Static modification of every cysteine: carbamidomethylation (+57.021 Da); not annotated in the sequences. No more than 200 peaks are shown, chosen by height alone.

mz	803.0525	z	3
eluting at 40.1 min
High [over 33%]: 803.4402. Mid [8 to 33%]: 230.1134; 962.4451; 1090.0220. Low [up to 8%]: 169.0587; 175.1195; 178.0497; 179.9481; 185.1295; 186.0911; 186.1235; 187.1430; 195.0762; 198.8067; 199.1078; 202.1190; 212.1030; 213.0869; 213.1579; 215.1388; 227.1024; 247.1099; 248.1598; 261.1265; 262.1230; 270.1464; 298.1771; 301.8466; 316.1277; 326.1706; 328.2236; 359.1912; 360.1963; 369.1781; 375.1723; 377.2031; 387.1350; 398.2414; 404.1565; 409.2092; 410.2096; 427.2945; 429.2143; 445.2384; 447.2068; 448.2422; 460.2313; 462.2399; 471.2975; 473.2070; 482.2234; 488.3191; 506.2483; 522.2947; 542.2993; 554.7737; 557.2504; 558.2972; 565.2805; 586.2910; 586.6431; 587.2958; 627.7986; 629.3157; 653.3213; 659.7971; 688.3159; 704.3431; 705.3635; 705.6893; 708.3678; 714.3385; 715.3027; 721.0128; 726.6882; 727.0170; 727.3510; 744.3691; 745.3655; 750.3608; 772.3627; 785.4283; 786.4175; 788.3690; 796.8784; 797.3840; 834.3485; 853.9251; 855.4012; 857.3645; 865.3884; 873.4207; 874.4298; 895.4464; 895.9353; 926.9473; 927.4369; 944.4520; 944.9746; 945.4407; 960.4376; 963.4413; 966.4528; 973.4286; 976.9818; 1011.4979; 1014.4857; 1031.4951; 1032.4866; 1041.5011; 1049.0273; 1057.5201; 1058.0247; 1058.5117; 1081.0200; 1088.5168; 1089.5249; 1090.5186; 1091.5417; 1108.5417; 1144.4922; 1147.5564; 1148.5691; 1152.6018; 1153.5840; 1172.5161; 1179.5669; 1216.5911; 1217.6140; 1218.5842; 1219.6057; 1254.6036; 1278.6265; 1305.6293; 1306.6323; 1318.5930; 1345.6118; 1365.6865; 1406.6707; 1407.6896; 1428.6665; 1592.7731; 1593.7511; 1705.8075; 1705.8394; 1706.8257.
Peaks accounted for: 186.12: int(GK), 199.11: int(PE-CO), 202.12: a2, 212.10: b2-H2O, 213.09: b2-NH3, 227.10: int(PE), 230.11: b2, 247.11: int(VM(ox)), 248.16: y2, 261.13: int(M(ox)I), 326.17: int(PEV), 359.19: y3-H2O, 360.20: int(VM(ox)I), 377.20: y3, 447.21: int(M(ox)IW), 448.24: y4, 473.21: y9-NH3(2+), 558.30: y5-H2O, 565.28: y11-H2O(2+), 586.29: int(PEVM(ox)I), 587.30: int(PEVM(ox)I)+i, 653.32: y13(2+), 726.69: y20(3+), 750.36: y7, 788.37: y15-NH3(2+), 796.88: y15(2+), 797.38: precursor-NH3(3+), 865.39: y8, 926.95: y17(2+), 962.45: y9, 963.44: y9+i, 1032.49: y19-NH3(2+), 1057.52: y20-CH4SO(2+), 1081.02: y20-NH3(2+), 1089.52: y20(2+), 1147.56: y11, 1148.57: y11+i, 1172.52: b10-NH3, 1218.58: y12, 1305.63: y13, 1306.63: y13+i, 1406.67: y14, 1428.67: b13-NH3, 1592.77: y15, 1705.84: y16
Sequence: TQPEVM(ox)IWTSAGKPDSSQAETK
Match probability: 0.99
Formula: C102H163N27O38S | Mass error: -0.7 ppm | Cleavages seen: 14 of 21 | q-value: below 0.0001 | Protein: N-acetyltransferase domain-containing protein (SMACR_04641, A0A8S8ZBM8) | Location: 55-76
Likely interfering peptide: TLLVAPPSVASHEER (2+), giving 175.12: y1, 215.14: b2, 328.22: b3, 427.29: b4, 1108.54: y10, 1179.57: y11

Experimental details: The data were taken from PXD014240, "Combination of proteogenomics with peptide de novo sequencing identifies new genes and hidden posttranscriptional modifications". This sample is of Sordaria macrospora origin. Recorded for this sample: strain: R19027 (wild type); genotype: wild type; genome: PRJNA391581; material: mycelium; time: 7 days; medium: BMM liquid medium; method: trypsin digestion, pH 8. The protein sample was treated with trypsin for digestion.